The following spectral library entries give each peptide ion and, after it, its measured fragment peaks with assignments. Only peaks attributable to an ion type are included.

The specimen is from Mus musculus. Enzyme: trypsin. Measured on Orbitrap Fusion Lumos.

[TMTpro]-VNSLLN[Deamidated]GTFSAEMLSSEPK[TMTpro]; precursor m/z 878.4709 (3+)
120.081/29 = immonium F|159.076/5 = int. GT|201.087/5 = int. AE|201.123/4 = int. SL|256.093/10 = int. N[Deamidated]GT-H2O|274.103/5 = int. N[Deamidated]GT|288.119/6 = int. SAE|305.215/27 = tag ion|376.288/5 = a_1|404.283/21 = b_1|
451.320/53 = y_1|518.326/7 = b_2|548.373/100 = y_2|605.358/22 = b_3|659.405/5 = y_3-H2O|677.416/4 = y_3|690.447/8 = a_4|700.432/10 = b_4-H2O|718.442/52 = b_4|764.448/6 = y_4|
831.526/70 = b_5|851.480/11 = y_5|946.552/14 = b_6|1003.574/14 = b_7|1086.611/19 = b_8-H2O|1104.621/18 = b_8|1233.679/8 = b_9-H2O|1251.689/5 = b_9
Confidence: 99%

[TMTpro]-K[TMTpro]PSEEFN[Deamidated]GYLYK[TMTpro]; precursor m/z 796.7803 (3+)
120.080/10 = immonium F|136.075/29 = immonium Y|305.214/56 = tag ion|336.119/8 = int. N[Deamidated]GY|369.262/17 = b_1++|451.320/100 = y_1|614.383/48 = y_2|709.518/11 = a_1|727.465/15 = y_3|737.515/17 = b_1|
947.551/23 = y_5|1062.582/12 = y_6|1441.782/24 = b_7|1498.802/20 = b_8
Confidence: 99%

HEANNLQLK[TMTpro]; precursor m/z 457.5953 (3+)
110.071/64 = immonium H|239.114/10 = a_2|249.098/6 = b_2-H2O|267.109/26 = b_2|305.214/49 = tag ion|320.135/10 = b_3-H2O|338.146/8 = b_3|451.320/100 = y_1|452.188/20 = b_4|538.236/7 = a_5|
549.205/10 = b_5-NH3|564.404/29 = y_2|566.232/48 = b_5|675.436/6 = y_3-NH3|679.315/6 = b_6
Confidence: 99%